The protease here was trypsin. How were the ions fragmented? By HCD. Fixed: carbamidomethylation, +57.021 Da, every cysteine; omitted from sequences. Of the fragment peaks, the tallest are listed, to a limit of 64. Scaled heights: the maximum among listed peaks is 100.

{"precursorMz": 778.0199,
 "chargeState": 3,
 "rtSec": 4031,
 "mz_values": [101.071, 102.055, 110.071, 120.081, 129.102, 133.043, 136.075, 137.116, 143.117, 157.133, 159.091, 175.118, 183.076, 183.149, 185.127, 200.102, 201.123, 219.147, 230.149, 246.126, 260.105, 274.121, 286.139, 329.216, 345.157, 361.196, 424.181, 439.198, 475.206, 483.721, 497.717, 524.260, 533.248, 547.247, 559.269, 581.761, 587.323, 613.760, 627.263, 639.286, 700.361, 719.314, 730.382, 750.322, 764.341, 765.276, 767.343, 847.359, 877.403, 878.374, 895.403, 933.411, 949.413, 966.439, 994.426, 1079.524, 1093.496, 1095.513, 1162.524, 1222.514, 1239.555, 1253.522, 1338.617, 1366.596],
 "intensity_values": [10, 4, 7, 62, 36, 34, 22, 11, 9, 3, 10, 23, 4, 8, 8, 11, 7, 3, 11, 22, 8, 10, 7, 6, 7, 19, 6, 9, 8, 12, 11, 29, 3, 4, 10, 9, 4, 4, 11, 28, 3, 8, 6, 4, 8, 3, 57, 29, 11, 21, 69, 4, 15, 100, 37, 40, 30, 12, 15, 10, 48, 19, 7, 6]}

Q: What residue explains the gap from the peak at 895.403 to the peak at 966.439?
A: The spacing of 71.036 matches alanine (A), whose residue mass is 71.037.

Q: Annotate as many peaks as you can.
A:
m/z 101.071: imm Q
m/z 120.081: imm F
m/z 133.043: imm C(cam)
m/z 136.075: imm Y
m/z 157.133: internal IA-28
m/z 159.091: imm W
m/z 175.118: y1
m/z 185.127: internal IA
m/z 200.102: internal AQ
m/z 230.149: b2
m/z 246.126: internal CI-28
m/z 260.105: internal VC
m/z 274.121: internal CI
m/z 329.216: b3
m/z 345.157: internal CIA
m/z 361.196: y2
m/z 424.181: b7^2
m/z 439.198: y6-18^2
m/z 475.206: y7-17^2
m/z 483.721: y7^2
m/z 497.717: b8^2
m/z 524.260: y3
m/z 547.247: b9^2
m/z 559.269: b5
m/z 627.263: b10^2
m/z 639.286: y4
m/z 750.322: y5-17
m/z 767.343: y5
m/z 847.359: b7
m/z 878.374: y6-17
m/z 895.403: y6
m/z 949.413: y7-17
m/z 966.439: y7
m/z 994.426: b8
m/z 1079.524: y8
m/z 1093.496: b9
m/z 1222.514: y9-17
m/z 1239.555: y9
m/z 1253.522: b10
m/z 1338.617: y10
m/z 1366.596: b11

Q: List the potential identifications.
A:
#1 TKVDDCQFVCIAQQDYWR | secure, 99%

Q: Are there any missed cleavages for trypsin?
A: Yes, 1; the enzyme did not cut after K2.

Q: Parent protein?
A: Rap guanine nucleotide exchange factor 6 (RAPGEF6, Q8TEU7), residues 361 to 378.

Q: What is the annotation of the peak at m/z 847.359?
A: At m/z 847.359 the ion is b7, which denotes the first 7 residues (TKVDDCQ), charge 1+.

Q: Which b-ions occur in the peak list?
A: b2, b3, b5, b7, b8, b9, b10 and b11.